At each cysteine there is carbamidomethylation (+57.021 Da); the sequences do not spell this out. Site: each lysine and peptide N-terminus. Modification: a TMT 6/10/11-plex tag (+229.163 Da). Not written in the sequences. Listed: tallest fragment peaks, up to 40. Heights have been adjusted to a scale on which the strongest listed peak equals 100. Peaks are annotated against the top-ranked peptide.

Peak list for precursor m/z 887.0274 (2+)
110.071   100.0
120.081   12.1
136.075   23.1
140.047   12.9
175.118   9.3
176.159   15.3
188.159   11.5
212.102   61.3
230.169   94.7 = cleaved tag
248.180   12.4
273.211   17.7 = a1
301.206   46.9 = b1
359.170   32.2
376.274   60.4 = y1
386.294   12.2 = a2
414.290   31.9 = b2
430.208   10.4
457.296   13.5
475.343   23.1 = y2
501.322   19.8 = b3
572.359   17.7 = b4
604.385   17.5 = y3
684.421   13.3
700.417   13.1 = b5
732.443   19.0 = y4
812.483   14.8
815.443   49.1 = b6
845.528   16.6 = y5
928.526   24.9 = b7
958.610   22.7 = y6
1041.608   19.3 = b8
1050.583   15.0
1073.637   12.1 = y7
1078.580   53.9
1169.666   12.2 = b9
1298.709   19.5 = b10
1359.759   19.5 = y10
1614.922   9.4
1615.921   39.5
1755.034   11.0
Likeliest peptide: AISAQDLLQEVK - firm
Modifications: only the fixed ones
Molecular formula: C73[13C]8H139N17[15N]2O24
Bonds covered: 11 of 11
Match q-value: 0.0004
Neutral mass: 1772.040 Da

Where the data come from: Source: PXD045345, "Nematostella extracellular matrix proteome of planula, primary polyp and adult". Sample from Nematostella vectensis. Conditions of this sample: material: decellularized mesoglea (extracellular matrix). The digest was prepared with trypsin. Instrument used: Q Exactive.